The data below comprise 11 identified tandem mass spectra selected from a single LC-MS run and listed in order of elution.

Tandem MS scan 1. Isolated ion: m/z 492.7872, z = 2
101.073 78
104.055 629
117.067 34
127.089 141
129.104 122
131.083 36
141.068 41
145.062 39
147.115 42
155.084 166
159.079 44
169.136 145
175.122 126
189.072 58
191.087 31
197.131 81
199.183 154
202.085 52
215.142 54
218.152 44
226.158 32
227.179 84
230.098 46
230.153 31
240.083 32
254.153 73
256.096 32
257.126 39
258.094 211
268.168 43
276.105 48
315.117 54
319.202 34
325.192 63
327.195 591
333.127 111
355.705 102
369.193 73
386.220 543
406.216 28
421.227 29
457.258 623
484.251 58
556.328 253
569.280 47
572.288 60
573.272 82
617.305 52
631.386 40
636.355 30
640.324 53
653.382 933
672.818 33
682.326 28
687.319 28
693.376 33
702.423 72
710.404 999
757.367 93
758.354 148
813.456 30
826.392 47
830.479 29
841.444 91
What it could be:
- GPQAVNVTKA, probability 90%
Formula: C42H73N13O14; Bond coverage: 5 of 9
Explained peaks: imm(Q) = 101.073, a2 = 127.089, b2 = 155.084, y2 = 218.152, y3 = 319.202, y6 = 631.386, y7 = 702.423, y8-NH3 = 813.456, y8 = 830.479

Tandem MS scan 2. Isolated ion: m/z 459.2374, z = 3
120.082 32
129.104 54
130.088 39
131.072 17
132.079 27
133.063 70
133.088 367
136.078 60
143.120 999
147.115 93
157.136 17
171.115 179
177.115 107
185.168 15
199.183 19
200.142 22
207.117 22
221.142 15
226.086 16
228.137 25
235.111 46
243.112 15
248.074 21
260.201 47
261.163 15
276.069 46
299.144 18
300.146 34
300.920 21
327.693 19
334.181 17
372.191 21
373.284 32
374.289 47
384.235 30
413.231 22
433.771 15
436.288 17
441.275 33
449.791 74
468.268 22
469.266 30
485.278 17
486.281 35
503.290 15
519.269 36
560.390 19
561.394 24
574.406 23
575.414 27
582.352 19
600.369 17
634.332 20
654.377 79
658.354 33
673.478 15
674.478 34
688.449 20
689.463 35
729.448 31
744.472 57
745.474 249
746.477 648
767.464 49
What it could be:
- DC(cam)YAVLGAIHTR, probability 90%
Formula: C59H94N18O18S; Bond coverage: 5 of 11
Explained peaks: imm(Y) = 136.078, y3++ = 207.117, a2 = 248.074, b2 = 276.069, y6++ = 327.693, y7++ = 384.235, y3 = 413.231, y8++ = 433.771, y6 = 654.377, y7 = 767.464

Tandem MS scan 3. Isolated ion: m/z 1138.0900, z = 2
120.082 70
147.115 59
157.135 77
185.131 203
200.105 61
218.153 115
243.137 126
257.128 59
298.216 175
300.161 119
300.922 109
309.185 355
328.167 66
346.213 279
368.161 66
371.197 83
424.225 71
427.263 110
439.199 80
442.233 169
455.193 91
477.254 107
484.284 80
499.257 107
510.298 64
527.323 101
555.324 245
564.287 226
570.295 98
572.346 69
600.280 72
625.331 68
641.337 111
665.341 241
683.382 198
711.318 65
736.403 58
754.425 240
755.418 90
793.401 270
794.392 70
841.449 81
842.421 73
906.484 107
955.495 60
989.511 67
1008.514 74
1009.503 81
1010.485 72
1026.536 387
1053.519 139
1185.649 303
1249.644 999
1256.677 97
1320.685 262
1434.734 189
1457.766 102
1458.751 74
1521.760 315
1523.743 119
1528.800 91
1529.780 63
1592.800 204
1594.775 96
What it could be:
- AILEGAQASNAPVM(ox)IQTSMGAAK, probability 99%
Formula: C95H163N27O33S2; Bond coverage: 19 of 22
Explained peaks: y1 = 147.115, a2 = 157.135, b2 = 185.131, internal AQ = 200.105, y2 = 218.153, internal LE = 243.137, internal GAQ = 257.128, b3 = 298.216, internal LEG = 300.161, internal GAQA = 328.167, y4 = 346.213, internal LEGA = 371.197, b4 = 427.263, y5 = 477.254, b5 = 484.284, a6 = 527.323, b6 = 555.324, y6 = 564.287, y12++ = 625.331, y7 = 665.341, b7 = 683.382, b8-H2O = 736.403, b8 = 754.425, y8 = 793.401, b9 = 841.449, y9 = 906.484, b10 = 955.495, b11-H2O = 1008.514, b11-NH3 = 1009.503, b11 = 1026.536, y10 = 1053.519, y12-CH4SO = 1185.649, y12 = 1249.644, y13-CH4SO = 1256.677, y13 = 1320.685, y14 = 1434.734, y15-CH4SO = 1457.766, y15 = 1521.760, y16-CH4SO = 1528.800, y16 = 1592.800

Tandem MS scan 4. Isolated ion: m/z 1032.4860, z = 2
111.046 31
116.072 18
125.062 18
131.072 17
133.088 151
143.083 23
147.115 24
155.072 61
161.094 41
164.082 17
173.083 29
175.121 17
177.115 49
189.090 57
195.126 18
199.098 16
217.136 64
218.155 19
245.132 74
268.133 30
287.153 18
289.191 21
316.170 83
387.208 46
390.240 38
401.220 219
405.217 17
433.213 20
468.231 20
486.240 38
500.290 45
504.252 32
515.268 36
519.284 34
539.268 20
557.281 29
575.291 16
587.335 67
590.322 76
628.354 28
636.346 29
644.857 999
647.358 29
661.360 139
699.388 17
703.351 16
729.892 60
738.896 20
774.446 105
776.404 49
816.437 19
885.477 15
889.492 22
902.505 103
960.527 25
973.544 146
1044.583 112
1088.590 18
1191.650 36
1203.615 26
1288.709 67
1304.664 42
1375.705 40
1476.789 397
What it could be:
- EAMDNQATDQAIEFVPER, probability 90%
Formula: C86H134N24O33S; Bond coverage: 11 of 17
Explained peaks: y1 = 175.121, y3 = 401.220, y4 = 500.290, y5 = 647.358, y6 = 776.404, y7 = 889.492, y8 = 960.527, y9 = 1088.590, y10 = 1203.615, y11 = 1304.664, y12 = 1375.705

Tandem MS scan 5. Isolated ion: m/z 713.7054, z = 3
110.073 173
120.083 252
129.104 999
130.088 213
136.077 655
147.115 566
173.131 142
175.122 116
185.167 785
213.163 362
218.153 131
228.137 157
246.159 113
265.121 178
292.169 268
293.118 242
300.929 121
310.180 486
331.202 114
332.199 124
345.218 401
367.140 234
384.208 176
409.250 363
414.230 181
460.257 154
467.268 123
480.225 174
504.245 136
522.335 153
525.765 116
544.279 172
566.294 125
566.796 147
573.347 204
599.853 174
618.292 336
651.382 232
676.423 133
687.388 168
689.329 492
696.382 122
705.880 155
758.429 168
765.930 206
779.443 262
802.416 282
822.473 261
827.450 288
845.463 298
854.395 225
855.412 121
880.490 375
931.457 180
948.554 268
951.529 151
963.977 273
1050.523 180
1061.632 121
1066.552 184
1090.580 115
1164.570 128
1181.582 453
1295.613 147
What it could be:
- LVFENLKNSYELANEEAR, probability 90%
Formula: C94H147N25O32; Bond coverage: 9 of 17
Explained peaks: imm(F) = 120.083, imm(Y) = 136.077, y1 = 175.122, a2 = 185.167, b2 = 213.163, y2 = 246.159, y4 = 504.245, y5 = 618.292, y6 = 689.329, y7 = 802.416, y8 = 931.457, y16++ = 963.977, y11 = 1295.613
Looks chimeric with: KYPALNASIDDATQEIVYK [z=3] - y1 = 147.115, b2 = 292.169, y2 = 310.180, y3 = 409.250, y4 = 522.335, b5 = 573.347, y5 = 651.382, b6 = 687.388, b7 = 758.429, y6 = 779.443, b8 = 845.463, y7 = 880.490, y8 = 951.529, y9 = 1066.552, y10 = 1181.582

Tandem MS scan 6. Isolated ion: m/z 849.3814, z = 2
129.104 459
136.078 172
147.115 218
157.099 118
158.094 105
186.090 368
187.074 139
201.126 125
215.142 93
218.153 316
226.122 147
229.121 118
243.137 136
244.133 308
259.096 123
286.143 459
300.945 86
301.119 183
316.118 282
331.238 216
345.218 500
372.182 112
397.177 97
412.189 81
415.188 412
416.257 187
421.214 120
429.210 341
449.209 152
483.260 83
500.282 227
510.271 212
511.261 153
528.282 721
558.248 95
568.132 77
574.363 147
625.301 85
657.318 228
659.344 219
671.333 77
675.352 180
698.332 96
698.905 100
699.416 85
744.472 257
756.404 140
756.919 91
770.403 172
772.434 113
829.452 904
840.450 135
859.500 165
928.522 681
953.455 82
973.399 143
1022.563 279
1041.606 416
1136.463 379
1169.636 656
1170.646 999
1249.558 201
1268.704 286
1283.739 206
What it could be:
- DLGYIYC(cam)DTGAMYR, probability 90%
Formula: C74H108N18O24S2; Bond coverage: 6 of 13
Explained peaks: imm(Y) = 136.078, y1-NH3 = 158.094, a2 = 201.126, b2 = 229.121, b3 = 286.143, a4 = 421.214, b4 = 449.209, y6 = 698.332, y8 = 973.399, y9 = 1136.463, y10 = 1249.558
Looks chimeric with: VGEEIEIVGINEAPTK [z=2] - y1 = 147.115, b2 = 157.099, y3 = 345.218, b4 = 415.188, y4 = 416.257, b6 = 657.318, y6 = 659.344, b7 = 770.403, y7 = 772.434, y8 = 829.452, y9 = 928.522, y10 = 1041.606, y11 = 1170.646, y12 = 1283.739

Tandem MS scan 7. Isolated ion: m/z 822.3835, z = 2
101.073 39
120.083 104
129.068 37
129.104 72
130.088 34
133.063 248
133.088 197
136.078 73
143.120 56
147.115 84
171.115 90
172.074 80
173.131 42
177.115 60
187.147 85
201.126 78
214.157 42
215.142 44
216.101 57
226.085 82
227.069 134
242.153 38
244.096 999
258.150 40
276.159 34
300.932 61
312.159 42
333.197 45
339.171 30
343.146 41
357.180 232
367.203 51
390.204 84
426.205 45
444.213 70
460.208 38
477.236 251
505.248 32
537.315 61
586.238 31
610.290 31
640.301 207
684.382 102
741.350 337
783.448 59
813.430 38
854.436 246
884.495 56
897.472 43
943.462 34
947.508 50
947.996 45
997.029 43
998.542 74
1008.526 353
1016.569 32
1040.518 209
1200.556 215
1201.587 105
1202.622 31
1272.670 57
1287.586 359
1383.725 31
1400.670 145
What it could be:
- DQLSC(cam)WLTYSNEK, probability 99%
Formula: C71H106N18O25S; Bond coverage: 11 of 12
Explained peaks: imm(Q) = 101.073, y1-H2O = 129.104, y1-NH3 = 130.088, imm(Y) = 136.078, y1 = 147.115, internal LS-CO = 173.131, internal LT-CO = 187.147, internal LS = 201.126, internal QL-CO = 214.157, internal LT = 215.142, a2 = 216.101, b2-H2O = 226.085, b2-NH3 = 227.069, internal QL = 242.153, b2 = 244.096, y2-H2O = 258.150, y2 = 276.159, b3-H2O = 339.171, b3 = 357.180, y3 = 390.204, b4-H2O = 426.205, b4 = 444.213, y4-NH3 = 460.208, y4 = 477.236, b5-H2O = 586.238, y5 = 640.301, y6 = 741.350, y7 = 854.436, y8 = 1040.518, y9 = 1200.556, y10 = 1287.586, y11 = 1400.670

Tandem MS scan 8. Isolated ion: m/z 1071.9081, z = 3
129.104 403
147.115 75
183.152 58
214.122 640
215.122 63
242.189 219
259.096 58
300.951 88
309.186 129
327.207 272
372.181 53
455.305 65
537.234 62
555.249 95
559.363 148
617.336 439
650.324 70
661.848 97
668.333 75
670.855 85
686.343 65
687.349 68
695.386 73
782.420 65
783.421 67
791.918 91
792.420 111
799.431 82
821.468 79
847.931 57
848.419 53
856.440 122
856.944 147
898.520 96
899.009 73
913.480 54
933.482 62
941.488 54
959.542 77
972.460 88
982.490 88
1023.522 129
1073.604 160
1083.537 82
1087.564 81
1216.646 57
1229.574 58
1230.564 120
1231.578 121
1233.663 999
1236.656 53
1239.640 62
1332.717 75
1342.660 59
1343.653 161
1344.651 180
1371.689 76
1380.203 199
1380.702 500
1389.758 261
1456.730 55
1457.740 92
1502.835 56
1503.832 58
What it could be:
- VNIKPATDANSQTLEEIGVPISDFDKGNIK, probability 90%
Formula: C140H229N37O49; Bond coverage: 14 of 29
Explained peaks: y1-H2O = 129.104, y1 = 147.115, b2 = 214.122, y2-H2O = 242.189, internal EE = 259.096, b3 = 327.207, internal LEE = 372.181, b4 = 455.305, y5 = 559.363, y11++ = 617.336, b13-H2O++ = 661.848, b13++ = 670.855, y13++ = 695.386, b15++ = 791.918, b15++ isotope = 792.420, y7 = 821.468, b16-NH3++ = 847.931, b16++ = 856.440, b16++ isotope = 856.944, b18++ = 941.488, y9 = 1023.522, y11-NH3 = 1216.646, y11 = 1233.663, b12 = 1239.640, y12 = 1332.717, y26-NH3++ = 1371.689, y26++ = 1380.203, y26++ isotope = 1380.702, y13 = 1389.758, y14 = 1502.835, y14 isotope = 1503.832

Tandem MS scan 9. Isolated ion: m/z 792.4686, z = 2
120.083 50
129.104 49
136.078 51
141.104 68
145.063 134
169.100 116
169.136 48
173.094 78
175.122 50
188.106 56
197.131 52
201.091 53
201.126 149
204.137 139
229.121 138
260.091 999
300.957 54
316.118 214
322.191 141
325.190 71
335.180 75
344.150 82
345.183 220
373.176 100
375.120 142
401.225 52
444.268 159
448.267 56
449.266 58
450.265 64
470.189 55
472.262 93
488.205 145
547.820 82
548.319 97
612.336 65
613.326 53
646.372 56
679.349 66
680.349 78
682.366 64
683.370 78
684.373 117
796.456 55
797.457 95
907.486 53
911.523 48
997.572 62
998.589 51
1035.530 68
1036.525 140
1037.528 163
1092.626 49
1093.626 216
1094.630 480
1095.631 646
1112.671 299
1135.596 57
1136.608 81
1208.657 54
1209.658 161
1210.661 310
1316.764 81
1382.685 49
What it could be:
- APVGFPVLVVEDTLK, probability 90%
Formula: C75H122N16O21; Bond coverage: 4 of 14
Explained peaks: imm(F) = 120.083, y1-H2O = 129.104, a2 = 141.104, b2 = 169.100, b4 = 325.190, internal VED = 344.150, internal PVGF = 401.225, a5 = 444.268, y8-NH3++ = 450.265, b5 = 472.262, y9-NH3 = 998.589, y10 = 1112.671, y12 = 1316.764

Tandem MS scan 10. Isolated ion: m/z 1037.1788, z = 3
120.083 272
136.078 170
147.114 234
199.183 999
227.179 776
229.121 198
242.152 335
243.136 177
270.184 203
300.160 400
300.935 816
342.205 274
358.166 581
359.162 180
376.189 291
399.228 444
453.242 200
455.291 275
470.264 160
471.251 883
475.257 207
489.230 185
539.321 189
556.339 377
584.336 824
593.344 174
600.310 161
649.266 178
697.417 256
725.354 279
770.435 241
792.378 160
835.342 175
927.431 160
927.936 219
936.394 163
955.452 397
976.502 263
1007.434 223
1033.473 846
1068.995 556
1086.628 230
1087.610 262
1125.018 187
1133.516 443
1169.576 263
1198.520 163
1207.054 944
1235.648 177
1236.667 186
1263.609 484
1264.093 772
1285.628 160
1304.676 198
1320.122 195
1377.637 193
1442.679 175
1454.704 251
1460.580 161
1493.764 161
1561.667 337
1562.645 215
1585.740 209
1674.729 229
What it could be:
- LLEDLLFEAPDMHMGDITITESYVNDK, probability 99%
Formula: C137H213N31O47S2; Bond coverage: 17 of 26
Explained peaks: imm(F) = 120.083, imm(Y) = 136.078, y1 = 147.114, a2 = 199.183, b2 = 227.179, y4-H2O++ = 229.121, internal LE = 243.136, internal DLL = 342.205, internal LED = 358.166, y3-NH3 = 359.162, y3 = 376.189, b4-H2O = 453.242, b4 = 471.251, y4 = 475.257, a5 = 556.339, b5 = 584.336, b6 = 697.417, y6 = 725.354, y16++ = 927.431, y16++ isotope = 927.936, y8 = 955.452, y18++ = 1033.473, y19++ = 1068.995, y20-NH3++ = 1125.018, y20++ = 1133.516, y10 = 1169.576, y21-NH3++ = 1198.520, y21++ = 1207.054, y22++ = 1263.609, y23++ = 1320.122, y24++ = 1377.637, y13 = 1454.704, y14 = 1585.740

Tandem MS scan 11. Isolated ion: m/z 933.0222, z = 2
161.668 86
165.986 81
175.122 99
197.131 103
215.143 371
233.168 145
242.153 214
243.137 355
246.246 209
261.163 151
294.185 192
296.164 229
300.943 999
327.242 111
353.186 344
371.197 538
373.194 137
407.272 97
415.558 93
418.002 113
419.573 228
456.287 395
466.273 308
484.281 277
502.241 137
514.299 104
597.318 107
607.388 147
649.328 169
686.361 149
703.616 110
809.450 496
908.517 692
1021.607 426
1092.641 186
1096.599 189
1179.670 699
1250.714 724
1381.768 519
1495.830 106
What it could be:
- EIAGLMASAIVSDSLLFK, probability 99%
Formula: C84H141N19O26S; Bond coverage: 12 of 17
Explained peaks: a2 = 215.143, internal LF-CO = 233.168, internal IAG = 242.153, b2 = 243.137, internal LF = 261.163, y2 = 294.185, b3-H2O = 296.164, b4-H2O = 353.186, b4 = 371.197, internal AGLM = 373.194, y3 = 407.272, a5 = 456.287, b5-H2O = 466.273, b5 = 484.281, b6-H2O = 597.318, y5 = 607.388, b7 = 686.361, y7 = 809.450, y8 = 908.517, y9 = 1021.607, y10 = 1092.641, y11 = 1179.670, y12 = 1250.714

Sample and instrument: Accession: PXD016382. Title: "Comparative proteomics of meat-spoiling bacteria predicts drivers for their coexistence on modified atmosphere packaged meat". Experimental condition: material: bacterial cells; medium: meat simulation medium; time: exponential growth phase. The peptides result from digestion with trypsin. The measurements used Q Exactive HF-X as the mass spectrometer and HCD for fragmentation.